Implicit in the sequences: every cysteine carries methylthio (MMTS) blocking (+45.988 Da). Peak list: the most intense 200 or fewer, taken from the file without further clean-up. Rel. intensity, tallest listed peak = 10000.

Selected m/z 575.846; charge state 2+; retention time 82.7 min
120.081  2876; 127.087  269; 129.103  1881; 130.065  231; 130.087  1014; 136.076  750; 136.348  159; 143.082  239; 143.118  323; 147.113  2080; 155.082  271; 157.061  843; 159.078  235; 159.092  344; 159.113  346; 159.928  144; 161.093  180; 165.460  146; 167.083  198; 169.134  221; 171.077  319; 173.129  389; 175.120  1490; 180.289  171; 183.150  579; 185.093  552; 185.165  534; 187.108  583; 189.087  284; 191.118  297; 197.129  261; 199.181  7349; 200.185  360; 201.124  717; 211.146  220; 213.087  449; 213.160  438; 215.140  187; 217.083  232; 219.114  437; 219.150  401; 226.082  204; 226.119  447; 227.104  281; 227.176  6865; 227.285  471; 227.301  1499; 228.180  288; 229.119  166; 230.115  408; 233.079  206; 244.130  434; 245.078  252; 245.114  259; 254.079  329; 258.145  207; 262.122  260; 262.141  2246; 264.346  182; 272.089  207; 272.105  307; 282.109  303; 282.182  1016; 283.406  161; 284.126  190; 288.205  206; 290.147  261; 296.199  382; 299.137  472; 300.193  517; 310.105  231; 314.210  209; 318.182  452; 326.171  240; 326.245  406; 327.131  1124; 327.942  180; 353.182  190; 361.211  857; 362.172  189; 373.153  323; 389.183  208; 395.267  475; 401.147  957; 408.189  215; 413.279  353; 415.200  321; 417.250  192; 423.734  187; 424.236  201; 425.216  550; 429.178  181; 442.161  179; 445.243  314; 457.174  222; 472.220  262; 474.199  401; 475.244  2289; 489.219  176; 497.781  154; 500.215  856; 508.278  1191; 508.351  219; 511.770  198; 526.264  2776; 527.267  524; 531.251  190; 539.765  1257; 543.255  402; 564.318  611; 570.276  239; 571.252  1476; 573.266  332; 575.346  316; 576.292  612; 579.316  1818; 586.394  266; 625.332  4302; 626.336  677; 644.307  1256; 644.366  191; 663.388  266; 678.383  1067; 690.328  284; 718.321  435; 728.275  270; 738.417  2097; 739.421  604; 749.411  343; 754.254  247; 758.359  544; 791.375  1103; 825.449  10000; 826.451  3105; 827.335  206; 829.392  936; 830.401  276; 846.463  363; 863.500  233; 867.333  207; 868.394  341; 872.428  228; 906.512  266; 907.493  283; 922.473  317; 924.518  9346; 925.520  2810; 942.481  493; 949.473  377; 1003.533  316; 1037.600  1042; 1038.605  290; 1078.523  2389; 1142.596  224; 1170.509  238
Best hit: LLVSLVTSYR - 99%
Modified residues: none | Theoretical neutral mass: 1149.6758 Da | Residues the ladder does not order: S8-Y9
Annotation:
136.076 → immonium Y
159.113 → VS-CO internal
161.093 → TS-CO internal
171.077 → TS-H2O internal
173.129 → SL-CO internal
175.120 → y1
185.165 → LV-CO internal
187.108 → VS internal
189.087 → TS internal
199.181 → a2
200.185 → a2 isotope
201.124 → SL internal
213.160 → LV internal
227.176 → b2
228.180 → b2 isotope
282.182 → LVS-H2O internal
296.199 → LVT-H2O internal
300.193 → LVS internal
314.210 → LVT internal
326.245 → b3
395.267 → b4-H2O
408.189 → y3-NH3
413.279 → b4
425.216 → y3
508.351 → b5-H2O
526.264 → y4
527.267 → y4 isotope
625.332 → y5
626.336 → y5 isotope
738.417 → y6
739.421 → y6 isotope
825.449 → y7
826.451 → y7 isotope
906.512 → y8-H2O
907.493 → y8-NH3
924.518 → y8
925.520 → y8 isotope
1037.600 → y9
1038.605 → y9 isotope

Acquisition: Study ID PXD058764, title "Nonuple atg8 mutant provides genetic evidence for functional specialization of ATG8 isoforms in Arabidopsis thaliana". The sample derives from Arabidopsis thaliana. The sample: strain: Col-0; material: seedlings, 7-day-old; extract: streptavidin pull-down of biotinylated proteins, on-bead trypsin digest. Proteins were subjected to digestion with trypsin. Fragmentation: HCD; instrument: Orbitrap Exploris 480.